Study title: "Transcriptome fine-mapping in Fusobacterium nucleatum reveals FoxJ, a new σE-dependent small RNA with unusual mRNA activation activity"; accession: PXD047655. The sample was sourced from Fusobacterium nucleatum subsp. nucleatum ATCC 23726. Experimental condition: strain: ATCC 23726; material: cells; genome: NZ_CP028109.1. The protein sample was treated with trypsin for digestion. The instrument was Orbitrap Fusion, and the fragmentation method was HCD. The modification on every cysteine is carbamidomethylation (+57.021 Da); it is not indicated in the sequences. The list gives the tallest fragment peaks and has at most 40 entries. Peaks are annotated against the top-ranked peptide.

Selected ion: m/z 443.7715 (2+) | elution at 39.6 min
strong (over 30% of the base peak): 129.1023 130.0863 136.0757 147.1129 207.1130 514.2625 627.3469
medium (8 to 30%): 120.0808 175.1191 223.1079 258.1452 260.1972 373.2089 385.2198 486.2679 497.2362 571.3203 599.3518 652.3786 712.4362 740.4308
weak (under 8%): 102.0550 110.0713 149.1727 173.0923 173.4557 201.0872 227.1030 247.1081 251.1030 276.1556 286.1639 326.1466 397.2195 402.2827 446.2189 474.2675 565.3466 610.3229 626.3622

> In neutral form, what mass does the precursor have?
It comes to 885.528 Da, via (m/z − 1.00728) × 2.

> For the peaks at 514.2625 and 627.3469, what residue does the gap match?
The two peaks differ by 113.0844; this matches leucine or isoleucine (L/I), residue mass 113.0841.

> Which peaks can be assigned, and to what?
514.2625  b4
129.1023  y1-H2O
147.1129  y1
627.3469  b5
130.0863  y1-NH3
712.4362  a6
599.3518  a5
486.2679  a4
385.2198  b3
740.4308  b6
497.2362  b4-NH3
260.1972  y2
102.0550  Imm-E
610.3229  b5-NH3

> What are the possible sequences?
RVEEILK
Est. probability: 90%

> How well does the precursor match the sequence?
A theoretical m/z of 443.7715 puts the error at +0.1 ppm.

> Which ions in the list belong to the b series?
b3, b4, b5 and b6.

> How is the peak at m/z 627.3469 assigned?
The annotation at m/z 627.3469 is b5, which stands for the first 5 residues (RVEEI), charge 1+.